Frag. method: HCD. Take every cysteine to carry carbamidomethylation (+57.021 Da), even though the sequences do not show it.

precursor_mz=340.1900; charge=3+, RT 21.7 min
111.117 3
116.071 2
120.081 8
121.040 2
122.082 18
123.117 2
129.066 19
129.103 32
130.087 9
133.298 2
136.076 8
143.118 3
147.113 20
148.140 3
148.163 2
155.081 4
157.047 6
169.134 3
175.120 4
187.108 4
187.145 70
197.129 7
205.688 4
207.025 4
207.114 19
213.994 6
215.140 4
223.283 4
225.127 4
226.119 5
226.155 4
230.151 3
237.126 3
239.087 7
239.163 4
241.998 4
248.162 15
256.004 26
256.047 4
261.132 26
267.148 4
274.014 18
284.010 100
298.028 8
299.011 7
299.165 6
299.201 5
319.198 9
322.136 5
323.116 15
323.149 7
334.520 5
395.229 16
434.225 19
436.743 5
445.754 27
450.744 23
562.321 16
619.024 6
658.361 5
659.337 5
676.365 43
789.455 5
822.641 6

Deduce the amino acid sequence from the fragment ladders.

Neutral precursor mass: 1017.548 Da, from m/z 340.1900 at charge 3+.

From the C-terminus, the y series, with water plus one proton (19.018) as its origin:
y1 147.113: +128.095 = K
y2 248.162: +101.049 = T
y3 319.198: +71.036 = A
y4 434.225: +115.027 = D
y5 562.321: +128.096 = K
y6 676.365: +114.044 = N
y7 789.455: +113.090 = L/I
Subtracting the last y ion from MH+: 229.10 = a gap consistent with Q + T

Result: [229.10]LNKDATK, incomplete where a mass is shown. Any L could be I.

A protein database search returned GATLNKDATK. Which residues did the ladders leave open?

- GAT: calculated 229.106, observed 229.10
The peptide's calculated mass is 1017.545 Da.

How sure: almost certain
Explained peaks: y1 = 147.113, y2 = 248.162, y3 = 319.198, y4 = 434.225, y5 = 562.321, y6 = 676.365, y7 = 789.455, y7++ = 395.229, y8++ = 445.754, b2 = 129.066, y1-H2O = 129.103, y1-NH3 = 130.087, y2-H2O = 230.151, y2-NH3++ = 116.071, y6-H2O = 658.361, y6-NH3 = 659.337, y8-H2O++ = 436.743